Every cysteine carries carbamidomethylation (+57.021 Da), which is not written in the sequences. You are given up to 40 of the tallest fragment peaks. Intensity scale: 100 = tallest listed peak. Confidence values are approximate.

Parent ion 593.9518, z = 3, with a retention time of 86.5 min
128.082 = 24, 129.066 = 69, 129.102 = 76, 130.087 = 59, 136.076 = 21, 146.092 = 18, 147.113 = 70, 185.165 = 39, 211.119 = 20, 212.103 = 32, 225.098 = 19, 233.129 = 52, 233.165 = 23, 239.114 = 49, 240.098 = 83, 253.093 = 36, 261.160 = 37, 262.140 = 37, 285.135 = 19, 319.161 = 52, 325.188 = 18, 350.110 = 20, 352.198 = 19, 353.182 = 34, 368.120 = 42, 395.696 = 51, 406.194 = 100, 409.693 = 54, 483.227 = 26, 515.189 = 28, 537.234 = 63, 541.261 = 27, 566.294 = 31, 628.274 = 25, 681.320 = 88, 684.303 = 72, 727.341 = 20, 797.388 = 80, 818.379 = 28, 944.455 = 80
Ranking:
1) QQLVDDHFLFMSGDK (confidence 99%)
Modified residues: none | Molecular formula: C79H118N20O25S | Theoretical neutral mass: 1778.8298 Da | Error: +2.1 ppm | Intensity explained: 77% | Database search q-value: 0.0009 | Observed mass: 1778.834 Da | Order not shown by the fragments: Q1-D6
Peak identities:
- y1-H2O, 129.102
- y1-NH3, 130.087
- y1, 147.113
- internal-DH-CO, 225.098
- internal-FL-CO, 233.165
- b2-H2O, 239.114
- b2-NH3, 240.098
- internal-DH, 253.093
- internal-FL, 261.160
- y2, 262.140
- internal-HF, 285.135
- y3, 319.161
- b3-H2O, 352.198
- b3-NH3, 353.182
- internal-DDH, 368.120
- y4, 406.194
- b7-H2O^2, 409.693
- b8-H2O^2, 483.227
- internal-DDHF, 515.189
- y5, 537.234
- y9^2, 541.261
- b5-H2O, 566.294
- b6-H2O, 681.320
- y6, 684.303
- y7, 797.388
- b7-H2O, 818.379
- y8, 944.455

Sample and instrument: Conditions of this sample: organism: Pleuromamma xiphias; material: whole body (single copepod); setting: open ocean, subtropical Atlantic, plankton tow. The proteins underwent trypsin digestion. Mass spectrometer Q Exactive, fragmentation HCD.